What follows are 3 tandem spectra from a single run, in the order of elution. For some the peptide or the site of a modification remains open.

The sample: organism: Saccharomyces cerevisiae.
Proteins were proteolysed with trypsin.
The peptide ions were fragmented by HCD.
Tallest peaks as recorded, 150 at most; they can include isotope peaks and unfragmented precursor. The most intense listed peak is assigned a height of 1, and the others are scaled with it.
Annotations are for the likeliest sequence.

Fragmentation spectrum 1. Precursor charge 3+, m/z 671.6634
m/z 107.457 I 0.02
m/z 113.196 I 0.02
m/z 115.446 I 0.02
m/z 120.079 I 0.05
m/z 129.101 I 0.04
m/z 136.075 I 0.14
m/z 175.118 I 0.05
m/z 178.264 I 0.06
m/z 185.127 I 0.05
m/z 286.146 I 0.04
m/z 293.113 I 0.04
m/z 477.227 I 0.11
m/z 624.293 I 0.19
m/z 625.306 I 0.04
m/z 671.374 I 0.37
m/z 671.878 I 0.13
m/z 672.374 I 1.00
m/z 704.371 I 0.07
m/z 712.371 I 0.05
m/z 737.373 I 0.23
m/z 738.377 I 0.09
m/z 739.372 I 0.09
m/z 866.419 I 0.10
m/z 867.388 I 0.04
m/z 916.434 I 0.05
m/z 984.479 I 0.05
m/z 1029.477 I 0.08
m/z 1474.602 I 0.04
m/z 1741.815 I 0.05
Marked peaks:
  175.12 y1 +R
  477.23 y4 +C[+71.0371]GA
  624.29 y5 +F
  737.37 y6 +L
  866.42 y7 +E
  1029.48 y8 +Y
  286.15 y3-NH3
  739.37 b7-H2O
  185.13 int(AI)
  293.11 int(YE)
  120.08 F immonium
  136.08 Y immonium
  738.38 y6 M+1
Top hit: EAIEKGEINYELFC[+71.0371]GAR (prob. 90%)

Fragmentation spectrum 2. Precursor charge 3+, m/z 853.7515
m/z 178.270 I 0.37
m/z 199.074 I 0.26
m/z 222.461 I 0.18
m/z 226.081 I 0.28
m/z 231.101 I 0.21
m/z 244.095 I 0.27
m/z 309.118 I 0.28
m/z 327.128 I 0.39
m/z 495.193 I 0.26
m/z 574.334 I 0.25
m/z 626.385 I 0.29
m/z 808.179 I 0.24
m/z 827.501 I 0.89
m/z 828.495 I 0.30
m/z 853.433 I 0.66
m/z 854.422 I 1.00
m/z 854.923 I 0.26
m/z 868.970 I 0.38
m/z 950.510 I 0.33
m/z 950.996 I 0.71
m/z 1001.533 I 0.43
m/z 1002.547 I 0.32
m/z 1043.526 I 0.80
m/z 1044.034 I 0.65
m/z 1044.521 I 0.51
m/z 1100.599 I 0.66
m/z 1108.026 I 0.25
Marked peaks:
  827.50 y8
  1001.53 y9 +C[+71.0371]
  1100.60 y10 +V
  868.97 y16(2+)
  950.51 y17(2+) +Y
  1043.53 y19(2+) +GE
  244.10 b2 +EN
  226.08 b2-H2O
  327.13 b3-H2O
  1044.03 y19(2+) M+1
Top hit: ENTEGEYSGIEHIVC[+71.0371]PGVVQSIK (prob. 90%)

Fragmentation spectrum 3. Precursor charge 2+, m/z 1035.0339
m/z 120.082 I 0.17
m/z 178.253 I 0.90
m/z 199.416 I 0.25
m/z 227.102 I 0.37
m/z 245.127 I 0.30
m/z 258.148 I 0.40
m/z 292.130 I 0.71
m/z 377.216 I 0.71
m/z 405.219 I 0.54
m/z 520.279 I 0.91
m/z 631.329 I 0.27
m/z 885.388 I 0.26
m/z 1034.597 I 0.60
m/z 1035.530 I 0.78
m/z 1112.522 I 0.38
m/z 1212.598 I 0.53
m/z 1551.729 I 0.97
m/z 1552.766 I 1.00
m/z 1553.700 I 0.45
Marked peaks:
  520.28 y4
  1212.60 y10
  258.15 b3 +LSG
  405.22 b4 +F
  377.22 a4
  292.13 int(SGF)
  120.08 F immonium
Top hit: LSGFLPEITQVNSYPFEK (prob. 60%) / something unlisted (prob. 40%)